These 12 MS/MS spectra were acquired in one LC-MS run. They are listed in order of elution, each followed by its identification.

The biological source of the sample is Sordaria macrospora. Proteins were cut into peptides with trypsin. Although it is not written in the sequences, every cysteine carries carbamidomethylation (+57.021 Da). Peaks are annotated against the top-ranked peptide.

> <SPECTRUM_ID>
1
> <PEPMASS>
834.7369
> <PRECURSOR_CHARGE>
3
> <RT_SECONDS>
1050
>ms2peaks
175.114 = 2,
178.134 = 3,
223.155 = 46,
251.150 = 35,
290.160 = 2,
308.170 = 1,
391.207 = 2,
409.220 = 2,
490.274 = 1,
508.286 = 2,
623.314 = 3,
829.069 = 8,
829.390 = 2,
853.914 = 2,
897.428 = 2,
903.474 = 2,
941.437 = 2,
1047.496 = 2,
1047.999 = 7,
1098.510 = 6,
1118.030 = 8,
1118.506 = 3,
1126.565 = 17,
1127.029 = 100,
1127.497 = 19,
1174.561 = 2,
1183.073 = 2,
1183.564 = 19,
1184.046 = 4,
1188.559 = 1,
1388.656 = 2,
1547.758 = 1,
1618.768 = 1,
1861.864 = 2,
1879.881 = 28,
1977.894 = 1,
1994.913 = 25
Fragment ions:
ion	m/z
y8	903.474
y15	1547.758
y16	1618.768
y19	1879.881
y20	1994.913
y21^2+	1047.496
y24^2+	1183.073
b2	251.150
b3	308.170
b4	409.220
b5	508.286
b6	623.314
y13-NH3	1388.656
y19-H2O	1861.864
y20-NH3	1977.894
y23-NH3^2+	1118.030
y24-NH3^2+	1174.561
b3-H2O	290.160
b4-H2O	391.207
b5-H2O	490.274
a2	223.155
prec-NH3^3+	829.069
Plausible peptides:
  HIGTVDSSSAAASSQAESVSNQGRR: 0.90
Monoisotopic mass: 2501.1855 Da | Matched intensity: 48%

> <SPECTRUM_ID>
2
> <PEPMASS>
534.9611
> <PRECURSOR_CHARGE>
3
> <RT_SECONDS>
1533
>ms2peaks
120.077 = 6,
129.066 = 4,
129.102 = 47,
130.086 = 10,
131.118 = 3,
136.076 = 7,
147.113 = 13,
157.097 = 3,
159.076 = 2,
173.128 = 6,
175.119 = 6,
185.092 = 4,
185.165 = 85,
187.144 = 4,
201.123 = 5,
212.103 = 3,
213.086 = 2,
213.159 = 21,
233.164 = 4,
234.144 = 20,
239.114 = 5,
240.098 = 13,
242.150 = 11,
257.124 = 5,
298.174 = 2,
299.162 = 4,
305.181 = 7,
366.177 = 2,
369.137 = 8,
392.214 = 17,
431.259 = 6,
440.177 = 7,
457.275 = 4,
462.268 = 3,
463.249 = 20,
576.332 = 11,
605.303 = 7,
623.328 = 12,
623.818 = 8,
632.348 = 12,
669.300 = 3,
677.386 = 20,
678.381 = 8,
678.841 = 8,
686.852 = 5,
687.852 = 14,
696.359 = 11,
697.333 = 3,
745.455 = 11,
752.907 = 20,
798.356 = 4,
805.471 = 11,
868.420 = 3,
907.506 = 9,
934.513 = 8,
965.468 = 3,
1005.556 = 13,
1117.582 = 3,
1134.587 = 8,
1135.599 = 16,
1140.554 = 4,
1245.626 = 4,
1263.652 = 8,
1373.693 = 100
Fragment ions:
ion	m/z
y1	147.113
y2	234.144
y3	305.181
y4	392.214
y5	463.249
y6	576.332
y7	677.386
y8	805.471
y9	934.513
y10	1005.556
y11	1134.587
b2	213.159
y1-H2O	129.102
y1-NH3	130.086
y11-NH3	1117.582
y12-NH3	1245.626
y13-NH3	1373.693
y13-H2O^2+	686.852
a2	185.165
internal AS	159.076
internal LQ	242.150
internal QQ	257.124
Plausible peptides:
  VLQQEAEKTLASASK: 0.99
Monoisotopic mass: 1601.8625 Da | Matched intensity: 62%

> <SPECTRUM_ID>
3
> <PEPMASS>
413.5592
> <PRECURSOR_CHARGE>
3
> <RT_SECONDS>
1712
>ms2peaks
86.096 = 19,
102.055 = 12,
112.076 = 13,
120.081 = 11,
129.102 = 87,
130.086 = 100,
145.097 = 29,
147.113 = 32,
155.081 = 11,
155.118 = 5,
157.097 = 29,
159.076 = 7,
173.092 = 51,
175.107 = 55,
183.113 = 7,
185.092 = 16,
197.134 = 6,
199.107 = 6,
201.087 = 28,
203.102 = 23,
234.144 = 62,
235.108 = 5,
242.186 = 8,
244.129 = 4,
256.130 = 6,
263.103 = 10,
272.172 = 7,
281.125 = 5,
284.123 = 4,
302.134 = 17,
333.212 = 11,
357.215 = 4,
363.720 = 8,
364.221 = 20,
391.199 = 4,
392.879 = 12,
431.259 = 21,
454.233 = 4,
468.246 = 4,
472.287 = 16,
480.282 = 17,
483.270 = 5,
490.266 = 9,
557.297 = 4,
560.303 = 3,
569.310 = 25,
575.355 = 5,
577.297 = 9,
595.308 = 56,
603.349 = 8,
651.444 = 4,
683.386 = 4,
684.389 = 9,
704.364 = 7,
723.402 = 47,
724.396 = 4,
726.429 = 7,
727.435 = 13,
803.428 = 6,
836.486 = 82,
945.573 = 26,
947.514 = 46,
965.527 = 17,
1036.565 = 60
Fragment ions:
ion	m/z
y1	147.113
y2	234.144
y3	333.212
y4	480.282
y5	595.308
y6	723.402
y7	836.486
y8	965.527
y8^2+	483.270
y9	1036.565
y10^2+	569.310
b2	203.102
y1-H2O	129.102
y1-NH3	130.086
y5-H2O	577.297
y8-H2O	947.514
y10-H2O^2+	560.303
b2-H2O	185.092
b3-H2O	256.130
a2	175.107
internal TA-CO	145.097
internal TA-H2O	155.081
internal TA	173.092
internal AE	201.087
internal DF-CO	235.108
internal LK	242.186
internal KD	244.129
internal DF	263.103
internal TAE-H2O	284.123
internal TAE	302.134
internal LKD	357.215
internal KDF	391.199
internal KDFV	490.266
L/I immonium	86.096
E immonium	102.055
F immonium	120.081
Plausible peptides:
  TTAELKDFVSK: 0.99
Monoisotopic mass: 1237.6554 Da | Matched intensity: 79%

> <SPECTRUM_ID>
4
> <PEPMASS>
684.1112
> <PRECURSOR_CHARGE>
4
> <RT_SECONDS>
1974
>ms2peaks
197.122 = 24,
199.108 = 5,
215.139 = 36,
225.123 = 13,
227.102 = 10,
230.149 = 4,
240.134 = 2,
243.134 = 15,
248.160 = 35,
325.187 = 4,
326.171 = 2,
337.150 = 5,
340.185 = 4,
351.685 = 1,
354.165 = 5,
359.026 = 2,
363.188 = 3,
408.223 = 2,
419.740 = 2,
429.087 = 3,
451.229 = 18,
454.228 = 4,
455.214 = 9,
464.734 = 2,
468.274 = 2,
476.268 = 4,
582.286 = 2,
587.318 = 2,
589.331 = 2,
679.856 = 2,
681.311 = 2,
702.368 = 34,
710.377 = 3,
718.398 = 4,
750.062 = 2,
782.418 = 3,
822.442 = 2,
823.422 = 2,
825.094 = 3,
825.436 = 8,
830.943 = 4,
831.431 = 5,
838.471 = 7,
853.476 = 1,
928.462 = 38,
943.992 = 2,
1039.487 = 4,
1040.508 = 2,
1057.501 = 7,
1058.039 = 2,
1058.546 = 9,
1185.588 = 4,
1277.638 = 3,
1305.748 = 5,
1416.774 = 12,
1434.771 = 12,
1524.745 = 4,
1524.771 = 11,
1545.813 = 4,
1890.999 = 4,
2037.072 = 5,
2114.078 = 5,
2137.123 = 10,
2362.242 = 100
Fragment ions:
ion	m/z
y2	248.160
y3	363.188
y4	476.268
y6	702.368
y6^2+	351.685
y8	928.462
y8^2+	464.734
y9	1057.501
y10	1185.588
y13	1524.771
y18	2137.123
y20	2362.242
b2	243.134
b18^3+	710.377
y2-H2O	230.149
y9-H2O	1039.487
y16-H2O	1890.999
b2-H2O	225.123
b3-H2O	354.165
a2	215.139
prec-NH3^4+	679.856
internal EP-CO	199.108
internal EP	227.102
internal PQV	325.187
internal LEP	340.185
internal EPQV	454.228
internal PELD	455.214
internal PQVEQ	582.286
internal PEPELD	681.311
Plausible peptides:
  ELEPQVEQKKPEIKEPEPELDTK: 0.99
Monoisotopic mass: 2732.4120 Da | Matched intensity: 69%

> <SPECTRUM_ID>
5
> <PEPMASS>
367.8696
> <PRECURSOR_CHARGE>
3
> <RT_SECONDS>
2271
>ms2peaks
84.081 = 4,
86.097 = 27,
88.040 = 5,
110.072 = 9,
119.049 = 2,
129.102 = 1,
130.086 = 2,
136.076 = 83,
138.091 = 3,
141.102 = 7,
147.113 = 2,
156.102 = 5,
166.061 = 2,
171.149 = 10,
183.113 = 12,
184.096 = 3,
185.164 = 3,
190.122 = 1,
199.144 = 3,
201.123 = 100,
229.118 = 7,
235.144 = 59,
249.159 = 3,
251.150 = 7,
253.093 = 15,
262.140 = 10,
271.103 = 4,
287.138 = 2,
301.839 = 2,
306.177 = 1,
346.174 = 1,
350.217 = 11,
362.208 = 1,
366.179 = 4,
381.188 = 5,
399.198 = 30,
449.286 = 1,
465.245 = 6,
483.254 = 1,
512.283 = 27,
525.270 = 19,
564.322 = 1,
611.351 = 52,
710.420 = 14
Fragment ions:
ion	m/z
y1	147.113
y2	262.140
y3	399.198
y4	512.283
y5	611.351
y5^2+	306.177
y6	710.420
b2	229.118
y1-H2O	129.102
y1-NH3	130.086
y3-H2O	381.188
a1	88.040
a2	201.123
internal VV-CO	171.149
internal VV	199.144
internal IH	251.150
internal HD	253.093
internal VIH	350.217
internal YVV	362.208
internal IHD	366.179
internal VVIH	449.286
internal VIHD	465.245
K-NH3 immonium	84.081
L/I immonium	86.097
H immonium	110.072
Y immonium	136.076
Plausible peptides:
  DLYVVIHDK: 0.99
Monoisotopic mass: 1100.5866 Da | Matched intensity: 77%

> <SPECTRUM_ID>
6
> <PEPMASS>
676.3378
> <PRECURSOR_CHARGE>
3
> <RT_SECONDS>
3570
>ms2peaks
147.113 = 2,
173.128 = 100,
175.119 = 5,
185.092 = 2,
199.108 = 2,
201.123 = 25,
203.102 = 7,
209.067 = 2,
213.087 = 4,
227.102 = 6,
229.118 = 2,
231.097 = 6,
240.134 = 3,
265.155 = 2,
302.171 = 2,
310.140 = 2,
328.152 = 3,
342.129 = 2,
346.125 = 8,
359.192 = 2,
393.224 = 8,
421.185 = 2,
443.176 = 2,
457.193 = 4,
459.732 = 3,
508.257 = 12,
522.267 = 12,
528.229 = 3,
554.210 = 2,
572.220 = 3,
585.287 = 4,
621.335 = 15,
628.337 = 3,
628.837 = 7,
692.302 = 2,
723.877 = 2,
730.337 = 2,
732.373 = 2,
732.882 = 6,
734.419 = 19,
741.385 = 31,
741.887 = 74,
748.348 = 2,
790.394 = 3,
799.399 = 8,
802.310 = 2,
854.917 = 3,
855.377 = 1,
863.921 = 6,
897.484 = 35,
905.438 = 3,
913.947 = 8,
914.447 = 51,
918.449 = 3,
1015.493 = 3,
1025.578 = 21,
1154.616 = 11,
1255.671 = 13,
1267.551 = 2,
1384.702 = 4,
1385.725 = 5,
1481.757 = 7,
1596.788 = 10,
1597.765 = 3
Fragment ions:
ion	m/z
y1	175.119
y3	393.224
y4	522.267
y5	621.335
y6	734.419
y7	897.484
y8	1025.578
y9	1154.616
y10	1255.671
y10^2+	628.337
y11	1384.702
y12	1481.757
y12^2+	741.385
y13	1596.788
y15^2+	913.947
b2	201.123
b3	302.171
y12-H2O^2+	732.373
y15-NH3^2+	905.438
b5-H2O	528.229
b8-H2O	855.377
a2	173.128
internal DP-CO	185.092
internal PE-CO	199.108
internal TE-CO	203.102
internal DP	213.087
internal PE	227.102
internal VE	229.118
internal TE	231.097
internal PET-H2O	310.140
internal PET	328.152
internal EDP	342.129
internal TED	346.125
internal TEK	359.192
internal TEDP	443.176
internal PETE	457.193
internal PETEK	585.287
internal PETEKY	748.348
Plausible peptides:
  TVTEDPETEKYLVEAFR: 0.99
Monoisotopic mass: 2025.9895 Da | Matched intensity: 65%

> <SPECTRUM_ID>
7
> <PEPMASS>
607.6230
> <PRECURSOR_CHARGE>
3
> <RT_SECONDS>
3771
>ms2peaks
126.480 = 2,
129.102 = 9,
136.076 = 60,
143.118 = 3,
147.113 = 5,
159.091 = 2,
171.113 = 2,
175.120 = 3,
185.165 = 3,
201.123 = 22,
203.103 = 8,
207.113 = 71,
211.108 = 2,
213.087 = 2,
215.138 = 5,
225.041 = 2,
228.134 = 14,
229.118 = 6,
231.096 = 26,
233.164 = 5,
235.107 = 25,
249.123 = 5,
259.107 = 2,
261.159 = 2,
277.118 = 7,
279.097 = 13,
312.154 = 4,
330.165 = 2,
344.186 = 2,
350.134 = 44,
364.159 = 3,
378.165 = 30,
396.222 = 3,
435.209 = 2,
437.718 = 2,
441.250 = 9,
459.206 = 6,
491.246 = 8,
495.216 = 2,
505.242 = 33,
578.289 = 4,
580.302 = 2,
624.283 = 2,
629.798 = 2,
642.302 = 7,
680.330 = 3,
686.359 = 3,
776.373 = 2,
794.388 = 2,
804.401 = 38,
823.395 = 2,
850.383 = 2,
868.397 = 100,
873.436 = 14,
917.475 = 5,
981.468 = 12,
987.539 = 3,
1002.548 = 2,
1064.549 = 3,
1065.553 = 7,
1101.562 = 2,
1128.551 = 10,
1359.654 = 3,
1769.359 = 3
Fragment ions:
ion	m/z
y1	147.113
y5	505.242
y6	642.302
y8	868.397
y9^2+	491.246
y10	1128.551
b2	235.107
b3	350.134
y1-H2O	129.102
y2-NH3	277.118
y8-CH4SO	804.401
y8-H2O	850.383
y10-CH4SO	1064.549
a2	207.113
internal DI-CO	201.123
internal TE-CO	203.103
internal TE-H2O	213.087
internal IT	215.138
internal DI	229.118
internal TE	231.096
internal FL-CO	233.164
internal FL	261.159
internal YD	279.097
internal DIT-H2O	312.154
internal DIT	330.165
internal PEH	364.159
internal TEF	378.165
internal DITE	459.206
Y immonium	136.076
Plausible peptides:
  AYDITEFLPEHPGGM(+15.99)K: 0.99
Monoisotopic mass: 1819.8451 Da | Matched intensity: 81%

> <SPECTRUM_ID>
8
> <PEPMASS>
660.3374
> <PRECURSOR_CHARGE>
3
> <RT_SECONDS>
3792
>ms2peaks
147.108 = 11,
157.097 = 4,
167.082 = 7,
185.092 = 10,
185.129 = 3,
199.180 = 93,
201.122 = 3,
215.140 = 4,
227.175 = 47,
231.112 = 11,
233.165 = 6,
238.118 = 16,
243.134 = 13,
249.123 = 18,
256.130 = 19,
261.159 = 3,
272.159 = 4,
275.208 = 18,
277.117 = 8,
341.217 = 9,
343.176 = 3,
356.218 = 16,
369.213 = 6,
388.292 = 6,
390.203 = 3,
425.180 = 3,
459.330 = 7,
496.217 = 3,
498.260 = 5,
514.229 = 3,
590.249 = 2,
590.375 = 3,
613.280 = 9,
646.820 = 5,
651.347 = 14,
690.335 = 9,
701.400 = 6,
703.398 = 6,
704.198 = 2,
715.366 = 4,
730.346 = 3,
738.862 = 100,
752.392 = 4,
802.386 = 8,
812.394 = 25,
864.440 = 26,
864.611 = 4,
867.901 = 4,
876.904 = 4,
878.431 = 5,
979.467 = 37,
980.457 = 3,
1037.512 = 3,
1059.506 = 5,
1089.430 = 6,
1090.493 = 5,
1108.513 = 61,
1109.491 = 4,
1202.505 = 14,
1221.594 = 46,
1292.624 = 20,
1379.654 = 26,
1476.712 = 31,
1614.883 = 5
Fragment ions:
ion	m/z
y2	275.208
y3	388.292
y4	459.330
y5	590.375
y7	864.440
y8	979.467
y9	1108.513
y10	1221.594
y11	1292.624
y11^2+	646.820
y12	1379.654
y12^2+	690.335
y13	1476.712
y13^2+	738.862
y14^2+	812.394
y15^2+	876.904
b2	227.175
b3	356.218
y9-H2O	1090.493
y13-NH3^2+	730.346
y15-H2O^2+	867.901
a2	199.180
internal PS-CO	157.097
internal PS-H2O	167.082
internal PS	185.092
internal AL	185.129
internal LE-CO	215.140
internal PSA-H2O	238.118
internal LE	243.134
internal EF-CO	249.123
internal PSA	256.130
internal SAL	272.159
internal EF	277.117
internal PSAL	369.213
internal LEF	390.203
internal PSALED	613.280
Plausible peptides:
  LLEFPSALEDCNMAIKK: 0.99
Monoisotopic mass: 1977.9904 Da | Matched intensity: 82%

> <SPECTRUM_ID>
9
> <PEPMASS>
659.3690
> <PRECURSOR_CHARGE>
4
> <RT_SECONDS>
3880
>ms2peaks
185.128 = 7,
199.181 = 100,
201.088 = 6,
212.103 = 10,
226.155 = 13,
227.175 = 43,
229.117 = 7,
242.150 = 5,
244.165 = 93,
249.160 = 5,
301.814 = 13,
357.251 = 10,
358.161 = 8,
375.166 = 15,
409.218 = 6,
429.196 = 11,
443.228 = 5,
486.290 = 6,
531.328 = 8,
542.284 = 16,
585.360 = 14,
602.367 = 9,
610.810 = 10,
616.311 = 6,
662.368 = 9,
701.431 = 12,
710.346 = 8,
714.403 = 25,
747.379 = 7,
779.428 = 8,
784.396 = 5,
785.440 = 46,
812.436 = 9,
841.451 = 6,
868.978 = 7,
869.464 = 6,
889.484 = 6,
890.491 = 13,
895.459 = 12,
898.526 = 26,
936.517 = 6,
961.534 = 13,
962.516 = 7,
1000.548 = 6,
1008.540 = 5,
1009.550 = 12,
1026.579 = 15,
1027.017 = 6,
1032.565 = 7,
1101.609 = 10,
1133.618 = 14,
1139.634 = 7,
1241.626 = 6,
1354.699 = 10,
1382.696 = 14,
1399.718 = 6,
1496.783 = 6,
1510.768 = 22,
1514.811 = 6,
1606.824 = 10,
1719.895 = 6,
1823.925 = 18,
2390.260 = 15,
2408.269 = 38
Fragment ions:
ion	m/z
y2	244.165
y3	357.251
y4	486.290
y5	585.360
y6	714.403
y7	785.440
y8	898.526
y9	1026.579
y18^2+	1000.548
y22	2408.269
b2	227.175
b9	936.517
b16^2+	868.978
y2-H2O	226.155
y9-NH3	1009.550
y13-NH3	1496.783
y15-NH3^2+	841.451
y22-H2O	2390.260
b16-NH3	1719.895
a2	199.181
internal IA	185.128
internal AE	201.088
internal PN	212.103
internal EV	229.117
internal LQ	242.150
internal EVE	358.161
internal PNY	375.166
internal LGTH	409.218
internal AEVE	429.196
internal PNYLQ	616.311
Plausible peptides:
  LLLGTHTAEGKPNYLQIAEVEIPK: 0.90
Monoisotopic mass: 2633.4429 Da | Matched intensity: 64%

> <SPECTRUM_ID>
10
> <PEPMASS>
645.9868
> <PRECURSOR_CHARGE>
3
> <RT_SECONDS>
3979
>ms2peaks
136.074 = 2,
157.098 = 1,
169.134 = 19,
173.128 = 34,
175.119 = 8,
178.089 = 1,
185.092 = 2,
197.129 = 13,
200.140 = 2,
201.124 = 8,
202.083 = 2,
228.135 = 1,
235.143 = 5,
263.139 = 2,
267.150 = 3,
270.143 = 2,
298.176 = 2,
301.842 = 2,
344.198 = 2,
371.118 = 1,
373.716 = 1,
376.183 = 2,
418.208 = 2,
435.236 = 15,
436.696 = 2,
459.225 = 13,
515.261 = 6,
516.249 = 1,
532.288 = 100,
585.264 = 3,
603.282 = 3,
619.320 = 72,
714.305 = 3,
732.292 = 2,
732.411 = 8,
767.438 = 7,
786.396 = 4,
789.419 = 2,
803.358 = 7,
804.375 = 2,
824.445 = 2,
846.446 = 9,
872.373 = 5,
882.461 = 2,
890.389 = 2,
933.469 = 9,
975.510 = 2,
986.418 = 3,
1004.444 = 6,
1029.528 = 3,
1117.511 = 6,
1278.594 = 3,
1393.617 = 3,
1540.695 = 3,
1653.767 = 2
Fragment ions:
ion	m/z
y1	175.119
y3	435.236
y4	532.288
y5	619.320
y6	732.411
y7	846.446
b2	201.124
b3	298.176
y3-NH3	418.208
y4-NH3	515.261
a2	173.128
internal SP-CO	157.098
internal PV-CO	169.134
internal SP	185.092
internal PV	197.129
internal NL-CO	200.140
internal SN	202.083
internal NL	228.135
internal PVF	344.198
internal PVFD	459.225
internal PVFDG	516.249
internal PVFDGS	603.282
Y immonium	136.074
Plausible peptides:
  SLPVFDGSEASNLSPPYR: 0.99
Monoisotopic mass: 1934.9374 Da | Matched intensity: 76%

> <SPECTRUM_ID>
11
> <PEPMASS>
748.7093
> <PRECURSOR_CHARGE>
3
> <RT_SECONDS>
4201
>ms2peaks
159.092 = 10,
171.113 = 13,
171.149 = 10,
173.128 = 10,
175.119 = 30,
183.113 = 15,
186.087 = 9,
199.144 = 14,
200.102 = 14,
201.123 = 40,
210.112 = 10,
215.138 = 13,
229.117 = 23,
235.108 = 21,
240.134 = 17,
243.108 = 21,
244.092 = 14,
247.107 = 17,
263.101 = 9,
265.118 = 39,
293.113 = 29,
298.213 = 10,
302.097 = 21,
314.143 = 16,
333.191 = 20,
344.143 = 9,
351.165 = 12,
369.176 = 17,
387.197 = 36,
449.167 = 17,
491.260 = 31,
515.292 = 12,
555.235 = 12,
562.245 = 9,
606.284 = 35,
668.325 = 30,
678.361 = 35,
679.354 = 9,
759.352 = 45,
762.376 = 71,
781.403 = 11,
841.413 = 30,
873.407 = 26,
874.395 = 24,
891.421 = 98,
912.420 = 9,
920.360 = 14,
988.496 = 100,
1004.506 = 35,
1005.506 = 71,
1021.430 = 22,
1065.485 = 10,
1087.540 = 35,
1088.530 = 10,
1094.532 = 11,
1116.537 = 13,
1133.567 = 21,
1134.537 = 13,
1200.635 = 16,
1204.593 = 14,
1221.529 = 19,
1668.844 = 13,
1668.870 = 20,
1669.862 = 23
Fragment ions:
ion	m/z
y2	333.191
y4	491.260
y5	606.284
y7	762.376
y8	891.421
y9	1004.506
b2	229.117
y8-H2O	873.407
y8-NH3	874.395
b4-H2O	369.176
b6-H2O	555.235
b7-H2O	668.325
b8-H2O	781.403
a2	201.123
internal GGQ	243.108
internal GGQA	314.143
W immonium	159.092
Plausible peptides:
  EVGTEGILGGQAQIEGVDGTWK: 0.90
Monoisotopic mass: 2243.1070 Da | Matched intensity: 35%

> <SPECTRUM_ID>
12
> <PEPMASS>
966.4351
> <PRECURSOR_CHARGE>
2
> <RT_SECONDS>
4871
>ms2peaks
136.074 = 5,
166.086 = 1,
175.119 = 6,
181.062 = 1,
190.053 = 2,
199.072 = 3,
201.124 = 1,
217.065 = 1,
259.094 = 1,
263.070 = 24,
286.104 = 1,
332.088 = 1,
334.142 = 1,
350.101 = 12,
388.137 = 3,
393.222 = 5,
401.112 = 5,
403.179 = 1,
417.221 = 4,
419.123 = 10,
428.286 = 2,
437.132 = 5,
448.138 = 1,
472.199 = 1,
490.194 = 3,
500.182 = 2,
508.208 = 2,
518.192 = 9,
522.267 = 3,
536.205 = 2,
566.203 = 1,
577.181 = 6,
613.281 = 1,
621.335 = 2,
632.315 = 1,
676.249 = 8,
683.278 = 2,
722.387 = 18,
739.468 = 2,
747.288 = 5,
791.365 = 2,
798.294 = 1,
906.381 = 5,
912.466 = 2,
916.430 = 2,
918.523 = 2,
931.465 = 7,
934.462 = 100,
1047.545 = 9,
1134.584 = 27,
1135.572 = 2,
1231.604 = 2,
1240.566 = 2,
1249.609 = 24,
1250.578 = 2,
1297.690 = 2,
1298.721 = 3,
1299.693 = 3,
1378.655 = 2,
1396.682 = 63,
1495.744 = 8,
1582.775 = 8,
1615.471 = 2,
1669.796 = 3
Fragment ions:
ion	m/z
y1	175.119
y3	393.222
y4	522.267
y5	621.335
y6	722.387
y8	934.462
y9	1047.545
y10	1134.584
y11	1249.609
y12	1396.682
y13	1495.744
y14	1582.775
y15	1669.796
b2	263.070
b3	350.101
b4	437.132
b5	536.205
b6	683.278
b7	798.294
y11-H2O	1231.604
y12-H2O	1378.655
b2-CH4SO	199.072
b3-CH4SO	286.104
b3-H2O	332.088
b4-H2O	419.123
b5-H2O	518.192
a5	508.208
internal SI	201.124
internal PDTVEA	613.281
Plausible peptides:
  M(+15.99)DSSVFDSIPDTVEAFR: 0.99
Monoisotopic mass: 1930.8619 Da | Matched intensity: 79%